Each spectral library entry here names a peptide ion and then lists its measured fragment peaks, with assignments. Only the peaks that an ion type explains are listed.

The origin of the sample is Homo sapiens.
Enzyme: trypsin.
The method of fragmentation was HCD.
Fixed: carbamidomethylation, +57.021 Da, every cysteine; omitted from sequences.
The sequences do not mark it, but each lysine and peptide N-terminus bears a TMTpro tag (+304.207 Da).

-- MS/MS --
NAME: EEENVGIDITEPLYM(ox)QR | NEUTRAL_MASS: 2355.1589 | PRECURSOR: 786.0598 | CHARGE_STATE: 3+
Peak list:
136.075,670 immonium Y
143.118,137 internal-GI-CO
171.113,77 internal-GI
175.119,117 y_1
183.149,94 internal-PL-CO
201.123,151 internal-ID-CO
211.144,73 internal-PL
229.118,69 internal-ID
286.139,81 internal-GID
305.214,83 whole tag
403.699,73 y_6-NH3 2+
412.210,69 y_6 2+
434.259,162 b_1
549.277,87 y_4-CH4SO
563.300,223 b_2
613.274,92 y_4
692.343,356 b_3
759.412,712 y_6-CH4SO
778.387,85 a_4
788.371,66 b_4-H2O
806.385,999 b_4
823.410,369 y_6
877.461,98 a_5
888.454,171 y_7-CH4SO
905.453,248 b_5
945.455,89 b_6-NH3
952.453,68 y_7
962.475,530 b_6
989.502,298 y_8-CH4SO
1053.501,107 y_8
1054.503,130 y_8 isotope
1102.586,66 y_9-CH4SO
1103.590,80 y_9-CH4SO isotope
1190.585,209 b_8
1217.613,130 y_10-CH4SO
1218.615,135 y_10-CH4SO isotope
Est. probability: 99%